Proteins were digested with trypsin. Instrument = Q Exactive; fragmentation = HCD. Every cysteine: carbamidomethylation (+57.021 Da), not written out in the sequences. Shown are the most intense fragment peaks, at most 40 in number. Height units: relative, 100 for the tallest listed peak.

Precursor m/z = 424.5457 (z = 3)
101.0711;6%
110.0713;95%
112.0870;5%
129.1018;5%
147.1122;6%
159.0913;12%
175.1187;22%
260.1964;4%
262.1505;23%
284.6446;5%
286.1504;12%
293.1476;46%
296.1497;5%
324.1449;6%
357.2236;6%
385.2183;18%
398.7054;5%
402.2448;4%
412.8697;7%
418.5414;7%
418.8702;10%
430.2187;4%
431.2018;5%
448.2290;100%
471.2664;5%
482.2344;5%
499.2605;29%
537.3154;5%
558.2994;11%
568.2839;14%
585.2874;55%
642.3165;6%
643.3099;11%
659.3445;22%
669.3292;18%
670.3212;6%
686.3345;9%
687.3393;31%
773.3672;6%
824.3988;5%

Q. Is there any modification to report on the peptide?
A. No.

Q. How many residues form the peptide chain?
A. Its length is 10 residues.

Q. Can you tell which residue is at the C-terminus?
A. Arginine (R).

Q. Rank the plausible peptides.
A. {"REVNSTHWSR": "99%"}

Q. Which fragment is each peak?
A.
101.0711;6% [?]
110.0713;95% [H immonium]
112.0870;5% [R-NH3 immonium]
129.1018;5% [?]
147.1122;6% [?]
159.0913;12% [W immonium]
175.1187;22% [y1]
260.1964;4% [?]
262.1505;23% [y2]
284.6446;5% [b5-H2O++]
286.1504;12% [b2]
293.1476;46% [y4++]
296.1497;5% [int. HW-CO]
324.1449;6% [int. HW]
357.2236;6% [a3]
385.2183;18% [b3]
398.7054;5% [?]
402.2448;4% [?]
412.8697;7% [?]
418.5414;7% [prec-H2O+++]
418.8702;10% [prec-NH3+++]
430.2187;4% [y3-H2O]
431.2018;5% [y3-NH3]
448.2290;100% [y3]
471.2664;5% [a4]
482.2344;5% [b4-NH3]
499.2605;29% [b4]
537.3154;5% [?]
558.2994;11% [?]
568.2839;14% [b5-H2O]
585.2874;55% [y4]
642.3165;6% [?]
643.3099;11% [?]
659.3445;22% [a6]
669.3292;18% [b6-H2O]
670.3212;6% [?]
686.3345;9% [y5]
687.3393;31% [b6]
773.3672;6% [y6]
824.3988;5% [b7]

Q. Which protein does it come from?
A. Titin (TTN, Q8WZ42), residues 15868 to 15877.

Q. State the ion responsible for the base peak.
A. Identity of m/z 448.2290: y3 - the last 3 residues (WSR), charge 1+.